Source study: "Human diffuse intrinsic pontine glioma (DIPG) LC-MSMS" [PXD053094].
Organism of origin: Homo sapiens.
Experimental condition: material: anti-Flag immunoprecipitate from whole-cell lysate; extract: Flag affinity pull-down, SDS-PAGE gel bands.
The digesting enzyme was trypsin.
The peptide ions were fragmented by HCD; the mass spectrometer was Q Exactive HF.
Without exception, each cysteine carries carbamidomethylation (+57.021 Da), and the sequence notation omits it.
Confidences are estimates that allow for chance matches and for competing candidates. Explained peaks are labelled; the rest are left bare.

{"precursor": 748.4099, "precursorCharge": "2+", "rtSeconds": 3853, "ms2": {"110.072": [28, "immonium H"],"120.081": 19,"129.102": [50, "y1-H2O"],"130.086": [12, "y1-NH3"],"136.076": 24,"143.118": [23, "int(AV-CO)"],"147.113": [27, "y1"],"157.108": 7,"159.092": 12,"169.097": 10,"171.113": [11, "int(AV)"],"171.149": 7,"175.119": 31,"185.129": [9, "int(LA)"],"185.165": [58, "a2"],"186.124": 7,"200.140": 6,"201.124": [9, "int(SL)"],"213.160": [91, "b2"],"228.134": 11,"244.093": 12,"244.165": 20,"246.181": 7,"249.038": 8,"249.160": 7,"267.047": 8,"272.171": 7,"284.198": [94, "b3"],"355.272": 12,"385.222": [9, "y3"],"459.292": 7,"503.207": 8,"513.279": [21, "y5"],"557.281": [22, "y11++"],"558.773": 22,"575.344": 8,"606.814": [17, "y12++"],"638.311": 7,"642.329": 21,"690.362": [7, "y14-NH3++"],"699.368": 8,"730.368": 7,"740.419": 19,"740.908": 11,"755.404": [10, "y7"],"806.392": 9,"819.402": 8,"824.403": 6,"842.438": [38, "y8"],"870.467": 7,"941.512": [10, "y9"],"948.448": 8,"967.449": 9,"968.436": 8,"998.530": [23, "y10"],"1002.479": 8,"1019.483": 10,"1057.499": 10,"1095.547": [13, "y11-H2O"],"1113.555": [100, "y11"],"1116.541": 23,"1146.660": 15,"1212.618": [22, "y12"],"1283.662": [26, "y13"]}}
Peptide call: VLAVN(deam)GVSLEGATHK [almost certain]
Modifications: deamidation on N5
Molecular formula: C65H110N18O22
Intensity explained: 62%
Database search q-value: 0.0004
From protein: Tyrosine-protein phosphatase non-receptor type 13 (PTPN13, Q12923)
Location: 1418-1432
Protein's organism: Homo sapiens
Order taken from the database: V1-L2, L9-E10, G11-A12, T13-H14